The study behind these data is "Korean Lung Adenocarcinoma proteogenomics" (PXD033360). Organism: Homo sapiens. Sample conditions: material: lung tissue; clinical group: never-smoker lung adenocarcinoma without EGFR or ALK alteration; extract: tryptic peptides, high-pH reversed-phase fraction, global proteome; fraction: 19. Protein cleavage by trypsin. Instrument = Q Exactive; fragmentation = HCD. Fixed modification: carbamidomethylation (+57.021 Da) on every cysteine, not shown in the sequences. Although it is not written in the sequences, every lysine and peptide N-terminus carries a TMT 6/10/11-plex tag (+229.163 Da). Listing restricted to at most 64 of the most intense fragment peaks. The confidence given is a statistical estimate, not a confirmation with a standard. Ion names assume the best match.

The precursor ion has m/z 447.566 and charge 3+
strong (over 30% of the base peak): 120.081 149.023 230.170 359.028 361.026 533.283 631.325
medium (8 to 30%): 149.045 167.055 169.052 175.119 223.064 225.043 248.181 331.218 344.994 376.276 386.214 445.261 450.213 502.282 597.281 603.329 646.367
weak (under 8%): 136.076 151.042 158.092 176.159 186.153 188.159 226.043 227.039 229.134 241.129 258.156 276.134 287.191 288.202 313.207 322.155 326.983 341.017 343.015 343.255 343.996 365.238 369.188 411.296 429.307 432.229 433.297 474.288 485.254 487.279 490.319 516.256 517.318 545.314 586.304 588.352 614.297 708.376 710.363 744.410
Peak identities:
mz,ion
120.081,imm(F)
158.092,y1-NH3
175.119,y1
230.170,whole tag
258.156,y2-CH4SO
322.155,y2
331.218,b1
386.214,y3-CH4SO
445.261,b2
450.213,y3
474.288,a3
485.254,b3-NH3
502.282,b3
533.283,y4-CH4SO
597.281,y4
603.329,a4
614.297,b4-NH3
631.325,b4
646.367,y5-CH4SO
710.363,y5
744.410,b5
Proposed peptide: TNGEIFQM(ox)R (firm)
Theoretical neutral mass: 1339.6757 Da; Species: Homo sapiens; Measured neutral mass: 1339.676 Da; Residues the ladder does not order: none